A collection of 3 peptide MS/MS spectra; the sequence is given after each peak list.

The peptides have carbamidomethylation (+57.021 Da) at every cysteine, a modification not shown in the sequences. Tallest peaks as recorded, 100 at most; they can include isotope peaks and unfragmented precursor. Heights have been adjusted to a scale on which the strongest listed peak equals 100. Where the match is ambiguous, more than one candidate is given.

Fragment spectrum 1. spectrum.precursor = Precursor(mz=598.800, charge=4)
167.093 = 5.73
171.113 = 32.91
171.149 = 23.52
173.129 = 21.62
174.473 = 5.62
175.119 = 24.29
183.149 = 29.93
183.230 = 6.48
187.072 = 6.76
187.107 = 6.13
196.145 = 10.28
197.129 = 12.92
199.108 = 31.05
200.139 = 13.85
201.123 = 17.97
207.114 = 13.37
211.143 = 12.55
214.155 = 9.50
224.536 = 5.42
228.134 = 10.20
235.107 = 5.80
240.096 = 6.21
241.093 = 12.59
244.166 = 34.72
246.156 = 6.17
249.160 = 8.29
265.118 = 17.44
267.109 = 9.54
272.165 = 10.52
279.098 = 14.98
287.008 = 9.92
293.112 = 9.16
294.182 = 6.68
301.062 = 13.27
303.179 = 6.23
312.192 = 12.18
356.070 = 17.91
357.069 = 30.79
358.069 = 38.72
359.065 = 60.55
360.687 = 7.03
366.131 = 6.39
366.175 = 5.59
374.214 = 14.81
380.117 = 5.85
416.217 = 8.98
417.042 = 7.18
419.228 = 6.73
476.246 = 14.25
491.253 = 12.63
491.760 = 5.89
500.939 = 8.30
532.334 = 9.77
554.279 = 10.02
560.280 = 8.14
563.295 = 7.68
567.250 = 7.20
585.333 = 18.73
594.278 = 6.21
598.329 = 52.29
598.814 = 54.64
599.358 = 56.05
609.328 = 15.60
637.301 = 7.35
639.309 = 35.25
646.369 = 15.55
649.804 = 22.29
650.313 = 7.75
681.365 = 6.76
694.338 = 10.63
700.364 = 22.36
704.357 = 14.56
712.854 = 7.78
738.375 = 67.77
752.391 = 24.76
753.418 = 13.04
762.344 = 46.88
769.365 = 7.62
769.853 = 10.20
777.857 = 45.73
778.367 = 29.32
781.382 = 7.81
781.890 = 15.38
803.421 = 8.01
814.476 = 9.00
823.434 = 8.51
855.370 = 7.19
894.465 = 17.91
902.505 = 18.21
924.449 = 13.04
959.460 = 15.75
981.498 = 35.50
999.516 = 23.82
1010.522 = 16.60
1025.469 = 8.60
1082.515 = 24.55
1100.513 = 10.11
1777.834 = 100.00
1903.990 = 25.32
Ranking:
- TPIYAADVHGSEGISGVEVHEPK (prob. 99%)
Peaks accounted for:
- 738.38: y6
- 981.50: y9
- 244.17: y2
- 171.11: a2
- 199.11: b2
- 649.80: b13++
- 894.47: y8
- 959.46: y19++
- 609.33: y5
- 491.25: y9++
- 312.19: b3
- 694.34: y20+++
- 554.28: y16+++
- 781.38: y15++
- 712.85: y14++
- 769.37: b16-H2O++
- 360.69: y6-H2O++
- 419.23: y7++
- 294.18: b3-H2O
- 187.11: y3++
- 366.18: int. EVH

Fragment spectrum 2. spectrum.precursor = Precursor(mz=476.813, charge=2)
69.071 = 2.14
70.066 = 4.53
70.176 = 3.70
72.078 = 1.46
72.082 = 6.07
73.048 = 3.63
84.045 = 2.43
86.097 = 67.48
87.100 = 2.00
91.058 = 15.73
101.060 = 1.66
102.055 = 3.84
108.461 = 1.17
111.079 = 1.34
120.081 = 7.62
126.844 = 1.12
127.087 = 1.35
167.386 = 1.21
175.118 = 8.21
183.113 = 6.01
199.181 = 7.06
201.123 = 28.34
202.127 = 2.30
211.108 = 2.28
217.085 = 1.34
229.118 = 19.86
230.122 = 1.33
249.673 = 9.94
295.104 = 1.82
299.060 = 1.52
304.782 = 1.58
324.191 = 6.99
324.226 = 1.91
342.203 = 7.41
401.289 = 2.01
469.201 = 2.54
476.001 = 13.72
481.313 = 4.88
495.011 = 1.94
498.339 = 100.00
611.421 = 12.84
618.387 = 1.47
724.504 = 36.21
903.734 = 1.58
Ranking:
- EVLIPLIR (prob. 99%)
Peaks accounted for:
- 498.34: y4
- 86.10: immonium L/I
- 724.50: y6
- 201.12: a2
- 229.12: b2
- 611.42: y5
- 249.67: y4++
- 175.12: y1
- 342.20: b3
- 324.19: b3-H2O
- 72.08: immonium V
- 481.31: y4-NH3
- 70.07: immonium P
- 102.06: a1
- 84.05: immonium E-H2O
- 202.13: a2 isotope
- 211.11: b2-H2O
- 401.29: y3
- 87.10: immonium L/I isotope
- 324.23: int. LIP
- 230.12: b2 isotope

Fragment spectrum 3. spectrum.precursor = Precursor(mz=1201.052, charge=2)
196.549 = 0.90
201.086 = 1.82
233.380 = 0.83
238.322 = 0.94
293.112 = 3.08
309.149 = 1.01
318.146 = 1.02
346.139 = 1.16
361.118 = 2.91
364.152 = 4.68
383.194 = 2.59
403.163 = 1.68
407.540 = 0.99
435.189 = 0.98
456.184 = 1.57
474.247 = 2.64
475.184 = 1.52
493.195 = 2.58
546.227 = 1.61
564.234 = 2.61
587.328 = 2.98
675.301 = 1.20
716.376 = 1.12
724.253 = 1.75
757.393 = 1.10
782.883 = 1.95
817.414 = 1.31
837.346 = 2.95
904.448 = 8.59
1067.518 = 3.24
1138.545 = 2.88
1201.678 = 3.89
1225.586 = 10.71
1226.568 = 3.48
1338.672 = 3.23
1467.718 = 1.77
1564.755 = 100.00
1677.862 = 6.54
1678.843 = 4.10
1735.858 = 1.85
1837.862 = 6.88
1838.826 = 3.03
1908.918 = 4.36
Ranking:
- EAYEACLPELSAYSTELGQNR (prob. 99%)
Peaks accounted for:
- 1564.76: y14
- 1225.59: y11
- 904.45: y8
- 1837.86: y16
- 1677.86: y15
- 364.15: b3
- 1908.92: y17
- 1067.52: y9
- 1338.67: y12
- 293.11: int. YE
- 587.33: y5
- 837.35: b7
- 361.12: int. EAC
- 1138.55: y10
- 474.25: y4
- 564.23: b5
- 493.20: b4
- 782.88: y14++
- 201.09: b2
- 1467.72: y13
- 724.25: b6
- 546.23: b5-H2O
- 475.18: b4-H2O
- 817.41: y7
- 346.14: b3-H2O
- 716.38: y6
- 435.19: int. AYEA

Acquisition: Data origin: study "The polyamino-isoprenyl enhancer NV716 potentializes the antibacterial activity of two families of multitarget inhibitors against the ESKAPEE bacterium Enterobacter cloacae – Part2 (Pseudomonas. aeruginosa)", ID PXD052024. Sampled organism(s): Pseudomonas aeruginosa BWHPSA046. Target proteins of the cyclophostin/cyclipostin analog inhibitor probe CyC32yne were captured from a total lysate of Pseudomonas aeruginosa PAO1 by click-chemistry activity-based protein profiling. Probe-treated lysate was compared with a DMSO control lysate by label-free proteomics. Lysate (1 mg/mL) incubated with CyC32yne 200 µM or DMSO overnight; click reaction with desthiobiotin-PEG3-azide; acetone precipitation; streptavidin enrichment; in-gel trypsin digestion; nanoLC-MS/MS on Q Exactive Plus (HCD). The protease here was trypsin. Mass spectrometer used: Q Exactive Plus. Charge deconvolution was applied to those fragments whose charge was readable.